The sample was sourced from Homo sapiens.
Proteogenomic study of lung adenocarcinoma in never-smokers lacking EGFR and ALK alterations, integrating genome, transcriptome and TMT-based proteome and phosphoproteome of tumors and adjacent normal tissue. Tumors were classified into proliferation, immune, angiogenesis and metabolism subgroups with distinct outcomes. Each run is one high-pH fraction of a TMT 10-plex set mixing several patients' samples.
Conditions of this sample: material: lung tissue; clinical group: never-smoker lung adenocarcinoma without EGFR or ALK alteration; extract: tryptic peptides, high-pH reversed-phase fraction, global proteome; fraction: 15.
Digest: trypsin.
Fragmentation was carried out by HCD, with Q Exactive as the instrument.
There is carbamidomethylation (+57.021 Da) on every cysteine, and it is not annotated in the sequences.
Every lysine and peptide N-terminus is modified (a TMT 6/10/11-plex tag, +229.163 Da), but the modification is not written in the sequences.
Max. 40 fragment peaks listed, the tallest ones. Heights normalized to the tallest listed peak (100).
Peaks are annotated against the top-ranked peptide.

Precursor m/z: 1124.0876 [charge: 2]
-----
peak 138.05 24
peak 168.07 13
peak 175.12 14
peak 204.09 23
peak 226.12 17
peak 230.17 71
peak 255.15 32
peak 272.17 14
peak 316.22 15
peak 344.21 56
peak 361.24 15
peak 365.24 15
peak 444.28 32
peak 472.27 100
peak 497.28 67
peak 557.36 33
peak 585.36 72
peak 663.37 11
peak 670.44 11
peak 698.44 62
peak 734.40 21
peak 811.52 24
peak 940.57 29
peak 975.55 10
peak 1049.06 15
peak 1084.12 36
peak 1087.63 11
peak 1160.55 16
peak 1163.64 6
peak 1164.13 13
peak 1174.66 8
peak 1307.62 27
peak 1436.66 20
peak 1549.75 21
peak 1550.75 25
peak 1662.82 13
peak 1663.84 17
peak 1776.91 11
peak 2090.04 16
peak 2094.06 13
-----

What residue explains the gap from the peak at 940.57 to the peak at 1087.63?
The peaks are 147.06 apart, matching phenylalanine (F) with residue mass 147.07.

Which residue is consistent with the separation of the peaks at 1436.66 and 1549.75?
The observed gap, 113.09, agrees with the residue mass of leucine or isoleucine (L/I), 113.08.

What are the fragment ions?
472.27  b2
585.36  b3
230.17  intact tag
497.28  y4
698.44  b4
344.21  b1
557.36  a3
255.15  y2-NH3
444.28  a2
940.57  b6
1307.62  y10
1550.75  y12 13C
811.52  b5
1549.75  y12
1436.66  y11
226.12  internal PQ
1160.55  y9
316.22  a1
272.17  y2
175.12  y1
1662.82  y13
1087.63  b7
670.44  a4
1174.66  b8

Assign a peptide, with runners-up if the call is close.
NQLLLEFSFWNEPQPR
Certainty: firm

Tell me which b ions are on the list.
b1, b2, b3, b4, b5, b6, b7 and b8.

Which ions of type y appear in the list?
y1, y2, y4, y9, y10, y11, y12 and y13.

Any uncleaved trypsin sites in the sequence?
None.

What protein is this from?
Protein NipSnap homolog 1 (NIPSNAP1, Q9BPW8), residues 164 to 179.